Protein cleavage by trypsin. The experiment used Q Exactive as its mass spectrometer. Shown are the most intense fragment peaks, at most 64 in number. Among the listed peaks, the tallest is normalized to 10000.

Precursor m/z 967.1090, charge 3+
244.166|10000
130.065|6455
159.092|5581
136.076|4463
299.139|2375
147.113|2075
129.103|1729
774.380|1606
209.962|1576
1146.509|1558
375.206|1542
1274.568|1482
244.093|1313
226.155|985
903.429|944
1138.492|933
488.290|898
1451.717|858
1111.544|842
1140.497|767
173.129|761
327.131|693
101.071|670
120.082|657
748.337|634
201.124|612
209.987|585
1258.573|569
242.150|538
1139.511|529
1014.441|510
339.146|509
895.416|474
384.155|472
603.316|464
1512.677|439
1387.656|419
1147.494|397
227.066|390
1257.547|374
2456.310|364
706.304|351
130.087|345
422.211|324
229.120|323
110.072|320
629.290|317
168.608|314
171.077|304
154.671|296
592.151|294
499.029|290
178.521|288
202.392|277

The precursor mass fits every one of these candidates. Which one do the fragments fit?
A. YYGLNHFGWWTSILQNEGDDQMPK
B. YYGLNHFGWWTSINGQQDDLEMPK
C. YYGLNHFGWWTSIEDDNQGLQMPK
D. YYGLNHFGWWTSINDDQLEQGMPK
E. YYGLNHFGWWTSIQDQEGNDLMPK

Candidate E. b and y ions with a match: 12 for A, 12 for B, 12 for C, 12 for D and 17 for E.

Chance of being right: 99%
Interpreted peaks: 147.113 -> y1; 244.166 -> y2; 375.206 -> y3; 488.290 -> y4; 603.316 -> y5; 774.380 -> y7; 903.429 -> y8; 1146.509 -> y10; 1274.568 -> y11; 1387.656 -> y12; 1258.573 -> y21²⁺; 327.131 -> b2; 384.155 -> b3; 748.337 -> b6; 895.416 -> b7; 1138.492 -> b9; 1512.677 -> b12; 129.103 -> y1-H2O; 130.087 -> y1-NH3; 226.155 -> y2-H2O; 1014.441 -> y9-NH3; 1257.547 -> y11-NH3; 1140.497 -> b19-NH3²⁺; 299.139 -> a2; 173.129 -> internal SI-CO; 201.124 -> internal SI; 229.120 -> internal DL; 242.150 -> internal IQ; 244.093 -> internal QD; 422.211 -> internal GLNH; 101.071 -> Q immonium; 110.072 -> H immonium; 120.082 -> F immonium; 136.076 -> Y immonium; 159.092 -> W immonium